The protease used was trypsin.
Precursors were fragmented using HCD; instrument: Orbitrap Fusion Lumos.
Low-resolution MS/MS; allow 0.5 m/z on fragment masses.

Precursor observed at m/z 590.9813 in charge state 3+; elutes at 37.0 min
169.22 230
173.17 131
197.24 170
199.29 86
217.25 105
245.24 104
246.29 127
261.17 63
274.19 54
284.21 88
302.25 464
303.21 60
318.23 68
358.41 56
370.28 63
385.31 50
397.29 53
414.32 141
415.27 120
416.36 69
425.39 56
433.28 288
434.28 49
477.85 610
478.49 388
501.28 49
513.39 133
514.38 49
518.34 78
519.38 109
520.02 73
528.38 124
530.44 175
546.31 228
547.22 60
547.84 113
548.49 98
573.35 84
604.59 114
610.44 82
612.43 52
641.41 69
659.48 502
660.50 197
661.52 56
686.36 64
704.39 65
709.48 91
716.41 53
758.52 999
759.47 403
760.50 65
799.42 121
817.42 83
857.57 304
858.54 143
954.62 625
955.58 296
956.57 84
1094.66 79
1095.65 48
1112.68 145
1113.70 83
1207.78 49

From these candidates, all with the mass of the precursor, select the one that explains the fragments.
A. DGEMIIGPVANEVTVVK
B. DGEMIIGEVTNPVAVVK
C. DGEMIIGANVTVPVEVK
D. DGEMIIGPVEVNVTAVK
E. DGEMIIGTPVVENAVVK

DGEMIIGTPVVENAVVK (E). The matched b and y ions number 9 for A, 12 for B, 9 for C, 9 for D and 16 for E.

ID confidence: 99%
Assigned peaks:
mz,ion
173.17,b2
217.25,b4^2
246.29,y2
274.19,a3
284.21,b3-18
302.25,b3
433.28,b4
434.28,b4 isotope
477.85,y9^2
513.39,y5-17
514.38,y5-17 isotope
518.34,a5
519.38,y10-18^2
528.38,y10^2 or b5-18
530.44,y5
546.31,b5
547.22,b5 isotope
547.84,b11-18^2 or y11-18^2
604.59,y12-18^2
612.43,b12-18^2
659.48,y6
660.50,y6 isotope
716.41,b7
758.52,y7
759.47,y7 isotope
799.42,b8-18
817.42,b8
857.57,y8
858.54,y8 isotope
954.62,y9
955.58,y9 isotope
1112.68,b11 or y11
1207.78,y12-18